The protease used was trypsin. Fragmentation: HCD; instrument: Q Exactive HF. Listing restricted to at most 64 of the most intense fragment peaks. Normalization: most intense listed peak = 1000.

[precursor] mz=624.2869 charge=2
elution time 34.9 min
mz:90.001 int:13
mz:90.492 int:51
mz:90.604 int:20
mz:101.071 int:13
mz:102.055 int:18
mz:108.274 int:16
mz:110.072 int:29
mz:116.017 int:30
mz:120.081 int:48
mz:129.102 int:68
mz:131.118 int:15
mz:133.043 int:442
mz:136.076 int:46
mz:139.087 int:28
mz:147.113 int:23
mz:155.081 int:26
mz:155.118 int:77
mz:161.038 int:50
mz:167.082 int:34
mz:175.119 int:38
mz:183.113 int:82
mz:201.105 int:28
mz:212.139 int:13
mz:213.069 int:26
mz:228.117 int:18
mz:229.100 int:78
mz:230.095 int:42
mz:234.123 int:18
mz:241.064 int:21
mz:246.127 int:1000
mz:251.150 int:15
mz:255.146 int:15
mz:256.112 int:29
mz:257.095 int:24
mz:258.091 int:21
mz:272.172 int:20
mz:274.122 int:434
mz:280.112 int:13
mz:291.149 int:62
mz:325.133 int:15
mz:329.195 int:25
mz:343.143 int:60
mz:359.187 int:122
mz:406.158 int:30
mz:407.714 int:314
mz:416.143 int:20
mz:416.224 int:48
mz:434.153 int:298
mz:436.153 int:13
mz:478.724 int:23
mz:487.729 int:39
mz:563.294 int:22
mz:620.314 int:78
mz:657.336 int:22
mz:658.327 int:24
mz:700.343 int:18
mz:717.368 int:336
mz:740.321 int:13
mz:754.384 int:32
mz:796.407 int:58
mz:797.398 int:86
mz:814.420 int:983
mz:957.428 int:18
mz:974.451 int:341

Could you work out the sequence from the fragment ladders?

For the precursor at m/z 624.2869 in charge state 2+, the neutral mass is 1246.559 Da.

The y ladder begins at 19.018 (water plus a proton) and is read from the C-terminus:
y1 175.119: +156.101 = R
y2 272.172: +97.053 = P
y3 329.195: +57.023 = G
y4 416.224: +87.029 = S
y5 563.294: +147.070 = F
y6 620.314: +57.020 = G
y7 717.368: +97.054 = P
y8 814.420: +97.052 = P
y9 974.451: +160.031 = C(+57.02)
MH+ - last y ion: 273.12 = tentatively C(+57.02) + L/I, or S + W, order unknown

For the b series, read from the N-terminus and start from a proton (1.007):
b2 274.122: +273.115 = tentatively C(+57.02) + L/I, or S + W, order unknown
b3 434.153: +160.031 = C(+57.02)

The steps fix (273.115 Da)C(cam)PPGFSGPR, where a mass stands for residues that they leave open.

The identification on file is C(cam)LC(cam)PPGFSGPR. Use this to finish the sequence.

The gap of 273.115 is C(cam)L, calculated 273.115.
The whole peptide comes to 1246.559 Da, against 1246.559 measured.

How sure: 99%
Fragment annotation:
120.081 imm F
133.043 a1
155.081 internal-PG
175.119 y1
230.095 internal-C(cam)P-CO
246.127 a2
255.146 y2-NH3
256.112 b2-H2O
258.091 internal-C(cam)P
272.172 y2
274.122 b2
329.195 y3
359.187 y7++
406.158 a3
407.714 y8++
416.143 b3-H2O
416.224 y4
434.153 b3
478.724 y9-H2O++
487.729 y9++
563.294 y5
620.314 y6
700.343 y7-NH3
717.368 y7
796.407 y8-H2O
797.398 y8-NH3
814.420 y8
957.428 y9-NH3
974.451 y9